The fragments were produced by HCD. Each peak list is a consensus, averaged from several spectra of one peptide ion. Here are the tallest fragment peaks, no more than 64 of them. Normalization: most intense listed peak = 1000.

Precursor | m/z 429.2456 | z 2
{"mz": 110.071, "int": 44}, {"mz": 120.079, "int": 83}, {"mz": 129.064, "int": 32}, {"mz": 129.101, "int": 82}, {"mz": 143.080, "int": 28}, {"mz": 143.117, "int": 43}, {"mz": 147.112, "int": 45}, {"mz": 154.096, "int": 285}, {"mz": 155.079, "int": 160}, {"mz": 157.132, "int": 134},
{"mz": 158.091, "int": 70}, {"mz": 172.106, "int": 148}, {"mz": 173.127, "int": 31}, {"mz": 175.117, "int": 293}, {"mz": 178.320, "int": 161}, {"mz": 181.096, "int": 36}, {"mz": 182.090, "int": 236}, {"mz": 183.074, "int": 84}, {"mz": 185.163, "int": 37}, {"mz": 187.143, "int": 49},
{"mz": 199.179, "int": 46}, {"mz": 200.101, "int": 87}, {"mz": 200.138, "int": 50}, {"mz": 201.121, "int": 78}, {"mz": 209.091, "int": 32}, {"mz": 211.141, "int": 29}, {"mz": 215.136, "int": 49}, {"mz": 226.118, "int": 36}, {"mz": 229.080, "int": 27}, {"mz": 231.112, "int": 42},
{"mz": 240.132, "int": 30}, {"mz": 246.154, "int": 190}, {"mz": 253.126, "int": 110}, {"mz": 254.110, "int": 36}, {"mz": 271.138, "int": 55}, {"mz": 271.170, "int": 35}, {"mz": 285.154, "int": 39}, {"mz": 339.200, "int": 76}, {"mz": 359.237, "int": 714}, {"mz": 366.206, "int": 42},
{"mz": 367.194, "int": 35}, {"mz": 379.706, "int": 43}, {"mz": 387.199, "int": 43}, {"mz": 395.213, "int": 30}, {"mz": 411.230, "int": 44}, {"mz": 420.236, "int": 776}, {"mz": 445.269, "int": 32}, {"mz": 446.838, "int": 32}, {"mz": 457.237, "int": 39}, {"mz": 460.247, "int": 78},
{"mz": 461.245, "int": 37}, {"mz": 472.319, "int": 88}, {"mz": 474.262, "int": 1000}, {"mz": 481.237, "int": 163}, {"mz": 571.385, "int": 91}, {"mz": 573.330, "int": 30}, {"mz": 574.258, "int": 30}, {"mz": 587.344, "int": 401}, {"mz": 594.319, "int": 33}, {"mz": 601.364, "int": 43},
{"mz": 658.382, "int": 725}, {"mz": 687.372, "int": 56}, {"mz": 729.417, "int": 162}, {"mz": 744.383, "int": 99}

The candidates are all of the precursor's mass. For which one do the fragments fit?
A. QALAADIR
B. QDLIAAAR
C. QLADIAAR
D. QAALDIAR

The answer is D. The b and y ions that match come to 5 for A, 3 for B, 3 for C and 9 for D.

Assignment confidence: 99%
Identified fragments:
- y1+, 175.117
- y2+, 246.154
- y3+, 359.237
- y4+, 474.262
- y5+, 587.344
- y6+, 658.382
- y7+, 729.417
- b2+, 200.101
- b3+, 271.138
- y1-NH3+, 158.091
- y4-NH3+, 457.237
- b2-H2O+, 182.090
- b2-NH3+, 183.074
- b3-H2O+, 253.126
- b3-NH3+, 254.110
- b4-H2O+, 366.206
- b4-NH3+, 367.194
- b5-H2O+, 481.237
- b6-H2O+, 594.319
- a2+, 172.106
- prec-H2O++, 420.236
- int. AA, 143.080